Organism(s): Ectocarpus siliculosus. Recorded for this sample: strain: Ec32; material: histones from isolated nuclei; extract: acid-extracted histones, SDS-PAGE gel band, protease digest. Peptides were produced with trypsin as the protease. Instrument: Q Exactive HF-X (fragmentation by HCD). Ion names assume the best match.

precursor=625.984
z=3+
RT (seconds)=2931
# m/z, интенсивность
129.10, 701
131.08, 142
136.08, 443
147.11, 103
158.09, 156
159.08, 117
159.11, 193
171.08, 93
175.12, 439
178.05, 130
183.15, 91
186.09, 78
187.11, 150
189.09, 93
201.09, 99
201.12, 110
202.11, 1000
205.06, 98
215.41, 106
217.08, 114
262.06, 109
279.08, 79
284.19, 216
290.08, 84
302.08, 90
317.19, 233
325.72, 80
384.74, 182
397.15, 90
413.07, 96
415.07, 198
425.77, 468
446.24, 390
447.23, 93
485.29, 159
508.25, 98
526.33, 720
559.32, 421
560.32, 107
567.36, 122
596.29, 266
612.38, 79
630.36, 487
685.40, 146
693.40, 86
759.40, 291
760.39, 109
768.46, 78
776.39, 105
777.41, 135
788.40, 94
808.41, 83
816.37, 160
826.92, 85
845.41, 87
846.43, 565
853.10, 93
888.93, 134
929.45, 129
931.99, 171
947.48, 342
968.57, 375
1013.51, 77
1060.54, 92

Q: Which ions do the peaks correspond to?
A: 175.12 (y1); 317.19 (y3); 446.24 (y4); 559.32 (y5); 630.36 (y6); 759.40 (y7); 846.43 (y8); 947.48 (y9); 845.41 (y15++); 888.93 (y16++); 187.11 (b2); 816.37 (b7); 929.45 (b8); 158.09 (y1-NH3); 159.11 (a2)

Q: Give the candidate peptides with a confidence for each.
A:
- VSDEKEQLTSEALEAAR 99%

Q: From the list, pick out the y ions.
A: y1, y3, y4, y5, y6, y7, y8, y9, y15 and y16.

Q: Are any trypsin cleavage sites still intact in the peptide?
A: Missed cleavage count: 1; located after K5.

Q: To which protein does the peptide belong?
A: Uncharacterized protein (Esi_0148_0063, D8LFF2), residues 53 to 69.